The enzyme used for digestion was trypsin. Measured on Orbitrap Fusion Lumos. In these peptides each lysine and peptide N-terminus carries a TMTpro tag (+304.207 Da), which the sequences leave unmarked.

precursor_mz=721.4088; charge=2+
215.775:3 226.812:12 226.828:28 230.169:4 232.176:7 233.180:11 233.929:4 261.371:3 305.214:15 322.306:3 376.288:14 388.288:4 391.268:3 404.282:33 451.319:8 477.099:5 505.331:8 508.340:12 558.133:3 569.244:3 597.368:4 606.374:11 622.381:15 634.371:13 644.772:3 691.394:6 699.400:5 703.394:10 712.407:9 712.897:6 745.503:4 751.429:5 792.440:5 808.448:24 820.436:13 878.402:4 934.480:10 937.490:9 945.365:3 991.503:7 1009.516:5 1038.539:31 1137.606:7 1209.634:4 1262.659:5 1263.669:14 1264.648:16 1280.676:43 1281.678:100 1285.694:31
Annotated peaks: y1 +K = 451.319 | y2 +G = 508.340 | y3 +N = 622.381 | y4 +E = 751.429 | y5 +G = 808.448 | y6 +E = 937.490 | y7 +T = 1038.539 | b1 +V = 404.282 | b2 +T = 505.331 | b3 +E = 634.371 | b4 +G = 691.394 | b5 +E = 820.436 | b6 +N = 934.480 | b7 +G = 991.503 | a1 = 376.288 | a3 = 606.374 | a5 = 792.440 | prec-H2O^2+ = 712.407 | prec-NH3^2+ = 712.897 | tag ion = 305.214
Best candidate: VTEGENGK
Match confidence: firm, 99%
Not ruled out: none
Modified residues: only the fixed ones; Calculated mass: 1440.8070 Da; Precursor error: -2.7 ppm; Bond coverage: 7 of 7; Precursor neutral mass: 1440.803 Da; Residues the ladder does not order: none